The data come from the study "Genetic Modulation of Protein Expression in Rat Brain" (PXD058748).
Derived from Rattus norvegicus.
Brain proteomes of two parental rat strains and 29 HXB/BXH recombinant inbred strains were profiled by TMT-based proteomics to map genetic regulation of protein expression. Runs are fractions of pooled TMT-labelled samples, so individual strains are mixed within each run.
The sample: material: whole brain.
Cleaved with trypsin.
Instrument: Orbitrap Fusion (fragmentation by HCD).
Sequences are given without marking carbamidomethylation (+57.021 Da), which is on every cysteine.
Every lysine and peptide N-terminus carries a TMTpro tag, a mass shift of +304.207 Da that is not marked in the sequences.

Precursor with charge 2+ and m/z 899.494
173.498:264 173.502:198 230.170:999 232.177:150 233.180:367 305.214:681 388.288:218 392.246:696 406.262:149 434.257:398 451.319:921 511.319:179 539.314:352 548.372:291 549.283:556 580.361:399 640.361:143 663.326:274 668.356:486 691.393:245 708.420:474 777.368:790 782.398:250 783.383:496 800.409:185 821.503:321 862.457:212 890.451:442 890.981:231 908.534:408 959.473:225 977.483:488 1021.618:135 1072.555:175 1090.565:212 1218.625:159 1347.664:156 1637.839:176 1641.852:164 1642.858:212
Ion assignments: y(1) (451.32), y(2) (580.36), y(3) (708.42), y(4) (821.50), y(5) (908.53), y(6) (1021.62), b(1) (434.26), b(2) (549.28), b(3) (663.33), b(4) (777.37), b(5) (890.45), b(6) (977.48), b(7) (1090.57), b(8) (1218.63), b(9) (1347.66), y(3)-NH3 (691.39), b(6)-H2O (959.47), b(7)-H2O (1072.56), a(1) (406.26), a(5) (862.46), p-NH3^2 (890.98), cleaved tag (305.21)
Match: EDNNLSLQEK (firm, 99%)
Modified residues: only the fixed ones | Formula: C64[13C]14H130N16[15N]4O27 | Calculated monoisotopic mass: 1796.9765 Da | Bonds covered: 9 of 9 | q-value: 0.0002 | From protein: IQ motif containing GTPase activating protein 1 (Iqgap1, A0A8I6AJK7) | Taxon: Rattus norvegicus